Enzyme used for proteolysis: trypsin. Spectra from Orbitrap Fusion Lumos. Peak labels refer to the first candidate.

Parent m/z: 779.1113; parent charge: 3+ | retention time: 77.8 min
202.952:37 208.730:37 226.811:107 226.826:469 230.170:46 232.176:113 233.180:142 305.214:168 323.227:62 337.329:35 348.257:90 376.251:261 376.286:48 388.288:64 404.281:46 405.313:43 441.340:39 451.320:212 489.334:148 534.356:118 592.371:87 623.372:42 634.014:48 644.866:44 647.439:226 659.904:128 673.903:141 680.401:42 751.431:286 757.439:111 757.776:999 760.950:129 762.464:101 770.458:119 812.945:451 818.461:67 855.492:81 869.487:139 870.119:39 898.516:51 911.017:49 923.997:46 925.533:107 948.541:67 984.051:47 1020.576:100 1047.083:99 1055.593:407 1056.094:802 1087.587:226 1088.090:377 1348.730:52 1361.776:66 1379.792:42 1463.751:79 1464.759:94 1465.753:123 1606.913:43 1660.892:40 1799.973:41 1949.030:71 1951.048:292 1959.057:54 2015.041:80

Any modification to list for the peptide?
Affirmative: a TMTpro tag on the N-terminus, a TMTpro tag on K5, oxidation on M10 and a TMTpro tag on K11.

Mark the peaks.
whole tag	305.214
a1	348.257
b1	376.251
y1	451.320
b2	489.334
y2-CH4SO	534.356
b5++	592.371
y3-CH4SO	647.439
b6++	673.903
b4	751.431
precursor-CH4SO+++	757.776
y4-CH4SO	762.464
b8++	812.945
b9++	869.487
y9++	923.997
y5-CH4SO	925.533

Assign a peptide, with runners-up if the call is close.
  (tmtpro)-AIFDK(tmtpro)YYDLM(ox)K(tmtpro) | 0.99

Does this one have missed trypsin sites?
The count is 1, after K5.